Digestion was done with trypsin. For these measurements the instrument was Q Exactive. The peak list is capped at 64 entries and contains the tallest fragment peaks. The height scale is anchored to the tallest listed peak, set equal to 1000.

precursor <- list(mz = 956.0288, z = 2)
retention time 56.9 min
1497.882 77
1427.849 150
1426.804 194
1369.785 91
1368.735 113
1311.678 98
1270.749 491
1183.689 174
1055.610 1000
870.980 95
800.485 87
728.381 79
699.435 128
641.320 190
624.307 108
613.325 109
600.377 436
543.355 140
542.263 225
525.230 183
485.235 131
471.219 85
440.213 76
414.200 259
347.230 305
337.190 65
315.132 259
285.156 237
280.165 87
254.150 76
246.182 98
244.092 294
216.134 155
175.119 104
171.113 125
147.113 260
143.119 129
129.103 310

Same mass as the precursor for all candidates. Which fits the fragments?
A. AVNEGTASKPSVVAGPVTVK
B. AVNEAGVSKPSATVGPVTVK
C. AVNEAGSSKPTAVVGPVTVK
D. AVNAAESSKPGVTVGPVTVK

B (AVNEAGVSKPSATVGPVTVK). How many b and y ions match? 13 for A, 22 for B, 17 for C and 12 for D.

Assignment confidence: almost certain
Fragment ions: 129.103 is y1-H2O, 143.119 is a2, 147.113 is y1, 171.113 is b2, 216.134 is internal SK, 244.092 is internal NE, 246.182 is y2, 254.150 is internal VGP, 285.156 is b3, 315.132 is internal NEA, 347.230 is y3, 414.200 is b4, 485.235 is b5, 525.230 is b6-NH3, 542.263 is b6, 543.355 is y5, 600.377 is y6, 624.307 is b7-NH3, 641.320 is b7, 699.435 is y7, 800.485 is y8, 870.980 is y18++, 1055.610 is y11, 1183.689 is y12, 1270.749 is y13, 1311.678 is b14, 1368.735 is b15, 1369.785 is y14, 1426.804 is y15, 1497.882 is y16